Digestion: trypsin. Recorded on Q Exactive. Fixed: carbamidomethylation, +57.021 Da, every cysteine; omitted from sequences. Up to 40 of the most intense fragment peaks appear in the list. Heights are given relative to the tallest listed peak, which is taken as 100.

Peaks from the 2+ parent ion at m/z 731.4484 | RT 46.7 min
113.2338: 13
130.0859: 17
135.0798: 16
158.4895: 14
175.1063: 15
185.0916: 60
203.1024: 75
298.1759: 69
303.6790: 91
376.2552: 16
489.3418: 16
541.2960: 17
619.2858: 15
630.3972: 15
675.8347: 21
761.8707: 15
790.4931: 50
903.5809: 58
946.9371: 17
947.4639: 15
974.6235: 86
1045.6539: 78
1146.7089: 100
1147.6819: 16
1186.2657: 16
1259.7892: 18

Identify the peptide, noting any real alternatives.
- TTLTAAITTVLTKK: secure, 99%

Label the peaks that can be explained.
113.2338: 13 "none"
130.0859: 17 "y1-NH3"
135.0798: 16 "none"
158.4895: 14 "none"
175.1063: 15 "a2"
185.0916: 60 "b2-H2O"
203.1024: 75 "b2"
298.1759: 69 "b3-H2O"
303.6790: 91 "none"
376.2552: 16 "y3"
489.3418: 16 "y4"
541.2960: 17 "b6-H2O"
619.2858: 15 "none"
630.3972: 15 "y12^2"
675.8347: 21 "none"
761.8707: 15 "none"
790.4931: 50 "y7"
903.5809: 58 "y8"
946.9371: 17 "none"
947.4639: 15 "none"
974.6235: 86 "y9"
1045.6539: 78 "y10"
1146.7089: 100 "y11"
1147.6819: 16 "none"
1186.2657: 16 "none"
1259.7892: 18 "y12"